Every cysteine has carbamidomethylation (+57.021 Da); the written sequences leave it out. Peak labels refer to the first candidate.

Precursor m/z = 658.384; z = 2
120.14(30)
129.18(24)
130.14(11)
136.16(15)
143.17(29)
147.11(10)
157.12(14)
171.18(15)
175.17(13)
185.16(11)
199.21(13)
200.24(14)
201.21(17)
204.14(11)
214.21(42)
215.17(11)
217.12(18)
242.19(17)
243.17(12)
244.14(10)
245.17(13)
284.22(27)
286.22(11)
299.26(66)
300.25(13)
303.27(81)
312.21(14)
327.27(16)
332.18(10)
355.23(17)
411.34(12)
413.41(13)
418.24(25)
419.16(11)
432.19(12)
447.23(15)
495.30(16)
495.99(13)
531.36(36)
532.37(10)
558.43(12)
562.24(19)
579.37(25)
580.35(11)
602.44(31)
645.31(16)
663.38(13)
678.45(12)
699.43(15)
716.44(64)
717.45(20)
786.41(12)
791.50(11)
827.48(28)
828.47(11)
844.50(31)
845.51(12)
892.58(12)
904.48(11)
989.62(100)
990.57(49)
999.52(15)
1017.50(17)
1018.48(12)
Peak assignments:
147.11  y1 +K
204.14  y2 +G
432.19  y4 +LD
579.37  y5 +F
678.45  y6 +V
791.50  y7 +L
892.58  y8 +T
989.62  y9 +P
495.30  y9 2+
157.12  b2 +VG
214.21  b3 +G
327.27  b4 +I
562.24  y5-NH3
299.26  a4
129.18  a2 or y1-H2O
120.14  immonium F
580.35  y5 iso1
990.57  y9 iso1
Candidate sequences:
- VGGIPTLVFLDGK - 99%
Modifications: none; Chemical formula: C62H102N14O17; Calculated monoisotopic mass: 1314.7547 Da; Intensity explained: 36%; Bond coverage: 10 of 12; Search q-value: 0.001; From protein: Nucleoredoxin (A0A913XTS7); Location: 111-123; Measured neutral mass: 1314.753 Da; Order taken from the database: V1-G2, L10-D11

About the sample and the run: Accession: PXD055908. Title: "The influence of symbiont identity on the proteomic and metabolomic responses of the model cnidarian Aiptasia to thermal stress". The sample derives from Exaiptasia diaphana. The proteins underwent trypsin digestion. The instrument was Orbitrap Fusion Lumos, and the fragmentation method was HCD. Fragment m/z values are accurate only to about 0.5.